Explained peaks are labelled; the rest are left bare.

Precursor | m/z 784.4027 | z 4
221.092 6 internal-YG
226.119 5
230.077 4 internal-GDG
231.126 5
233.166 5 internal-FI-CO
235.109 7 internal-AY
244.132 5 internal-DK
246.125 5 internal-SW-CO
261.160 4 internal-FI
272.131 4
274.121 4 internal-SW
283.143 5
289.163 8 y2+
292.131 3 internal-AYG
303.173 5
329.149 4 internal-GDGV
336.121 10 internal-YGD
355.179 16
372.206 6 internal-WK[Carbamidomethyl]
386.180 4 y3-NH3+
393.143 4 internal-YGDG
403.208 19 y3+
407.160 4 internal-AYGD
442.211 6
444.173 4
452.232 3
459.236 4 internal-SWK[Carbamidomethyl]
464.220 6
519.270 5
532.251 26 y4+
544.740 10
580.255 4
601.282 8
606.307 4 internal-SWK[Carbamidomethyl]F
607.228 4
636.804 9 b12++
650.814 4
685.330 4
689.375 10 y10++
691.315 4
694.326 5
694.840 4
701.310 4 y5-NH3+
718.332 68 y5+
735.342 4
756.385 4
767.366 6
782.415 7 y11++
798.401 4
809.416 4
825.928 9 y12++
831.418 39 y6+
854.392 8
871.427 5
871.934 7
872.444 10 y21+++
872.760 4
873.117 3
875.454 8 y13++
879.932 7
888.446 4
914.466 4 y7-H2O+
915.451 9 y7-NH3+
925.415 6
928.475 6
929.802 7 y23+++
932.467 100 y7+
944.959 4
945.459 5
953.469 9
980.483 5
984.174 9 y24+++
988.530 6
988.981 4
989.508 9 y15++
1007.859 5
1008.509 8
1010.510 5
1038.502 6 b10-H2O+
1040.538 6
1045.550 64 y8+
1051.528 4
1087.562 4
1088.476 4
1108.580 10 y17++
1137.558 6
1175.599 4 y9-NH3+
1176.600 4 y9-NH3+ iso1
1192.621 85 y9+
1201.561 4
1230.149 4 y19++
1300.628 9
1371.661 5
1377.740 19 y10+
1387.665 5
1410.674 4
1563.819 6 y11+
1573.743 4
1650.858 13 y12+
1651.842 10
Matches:
  IAYGDGVDKHTDLVSWK[Carbamidomethyl]FITLWENNR | highly likely
Chemical formula: C143H212N38O42
Error: +6.2 ppm
Share of listed intensity explained: 69%
Cleavages seen: 19 of 25
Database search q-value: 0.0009
Protein: Low molecular mass lipoprotein PBMHP-12 (P09335)
Residues: 137-162

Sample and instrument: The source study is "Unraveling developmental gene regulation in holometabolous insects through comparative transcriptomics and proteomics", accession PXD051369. Sample organism: Bombyx mori. Recorded for this sample: material: whole animal; time: egg, freshly laid (white); stage: egg. Peptides were generated by digestion with trypsin. Measured on Orbitrap Exploris 480 (HCD).